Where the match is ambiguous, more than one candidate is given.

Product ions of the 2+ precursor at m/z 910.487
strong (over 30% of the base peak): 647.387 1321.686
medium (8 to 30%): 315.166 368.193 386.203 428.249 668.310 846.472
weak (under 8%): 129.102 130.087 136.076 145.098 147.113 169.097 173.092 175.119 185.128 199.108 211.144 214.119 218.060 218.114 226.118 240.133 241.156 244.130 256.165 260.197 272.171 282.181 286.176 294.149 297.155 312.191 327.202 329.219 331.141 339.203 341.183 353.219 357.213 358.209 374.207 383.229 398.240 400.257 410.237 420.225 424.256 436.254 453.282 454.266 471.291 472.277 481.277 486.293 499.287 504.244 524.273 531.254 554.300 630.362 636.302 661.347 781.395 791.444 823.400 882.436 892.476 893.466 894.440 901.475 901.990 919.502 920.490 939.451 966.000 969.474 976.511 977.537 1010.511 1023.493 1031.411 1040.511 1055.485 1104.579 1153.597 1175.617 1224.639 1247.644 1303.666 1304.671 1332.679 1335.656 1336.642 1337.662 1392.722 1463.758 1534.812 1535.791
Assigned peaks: 145.098 = a2+ | 173.092 = b2+ | 214.119 = int. AAA | 218.114 = y2+ | 240.133 = int. AAP | 256.165 = int. AIA | 282.181 = int. PAL | 286.176 = b3+ | 327.202 = int. AIAA | 329.219 = a4+ | 339.203 = b4-H2O+ | 353.219 = int. APAL | 357.213 = b4+ | 400.257 = a5+ | 410.237 = b5-H2O+ | 428.249 = b5+ | 471.291 = a6+ | 481.277 = b6-H2O+ | 499.287 = b6+ | 531.254 = y5+ | 661.347 = y13++ | 668.310 = y6+ | 781.395 = y7+ | 882.436 = y8+ | 901.475 = precursor-H2O++ | 969.474 = y9+ | 1023.493 = y10-NH3+ | 1040.511 = y10+ | 1153.597 = y11+ | 1224.639 = y12+ | 1303.666 = y13-H2O+ | 1304.671 = y13-H2O+ M+1 | 1321.686 = y13+ | 1392.722 = y14+ | 1463.758 = y15+
Candidates:
* TAIAAAPALASTIHQGQAQ 99%
Modified residues: none | Monoisotopic mass: 1818.9588 Da | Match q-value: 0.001 | Protein: Uncharacterized protein (100116929, A0A7M6UDT1) | Organism: Nasonia vitripennis | Observed mass: 1818.959 Da | Order taken from the database: T1-A2, Q15-Q17, A18-Q19

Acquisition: In terms of species, the sample is from Nasonia vitripennis. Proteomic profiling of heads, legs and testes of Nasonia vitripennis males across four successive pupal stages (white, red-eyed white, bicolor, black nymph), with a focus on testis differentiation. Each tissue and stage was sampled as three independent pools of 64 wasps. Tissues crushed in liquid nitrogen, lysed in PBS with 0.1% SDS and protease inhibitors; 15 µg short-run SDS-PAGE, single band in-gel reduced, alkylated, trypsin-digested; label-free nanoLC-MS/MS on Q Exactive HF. Digestion was done with trypsin. Instrument for these spectra: Q Exactive HF.